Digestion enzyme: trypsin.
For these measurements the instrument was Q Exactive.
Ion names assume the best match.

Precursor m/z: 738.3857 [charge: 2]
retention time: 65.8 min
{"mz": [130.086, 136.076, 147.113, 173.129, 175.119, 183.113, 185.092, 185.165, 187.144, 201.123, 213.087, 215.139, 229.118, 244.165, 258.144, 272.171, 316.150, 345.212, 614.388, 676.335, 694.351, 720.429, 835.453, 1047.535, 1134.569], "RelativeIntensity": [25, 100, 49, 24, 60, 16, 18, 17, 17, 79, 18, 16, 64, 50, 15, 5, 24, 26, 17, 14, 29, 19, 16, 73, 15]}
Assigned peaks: 147.113 y1 +K | 244.165 y2 +P | 345.212 y3 +T | 720.429 y6 +YLV | 835.453 y7 +N[Deamidated] | 1047.535 y9 +PD | 1134.569 y10 +S | 229.118 b2 +ID | 130.086 y1-NH3 | 201.123 a2 | 185.092 SP internal | 213.087 PD internal | 316.150 DLS internal | 136.076 imm. Y
Peptide call: IDLSPDN[Deamidated]YLVTPK
Reliability: high
Mods: deamidation on N7
Formula: C67H106N14O23
Monoisotopic mass: 1474.7555 Da
Precursor error: +0.9 ppm
Backbone bonds with an ion: 8 of 12
Measured neutral mass: 1474.757 Da
Order not shown by the fragments: I1-D2, P5-D6, Y8-V10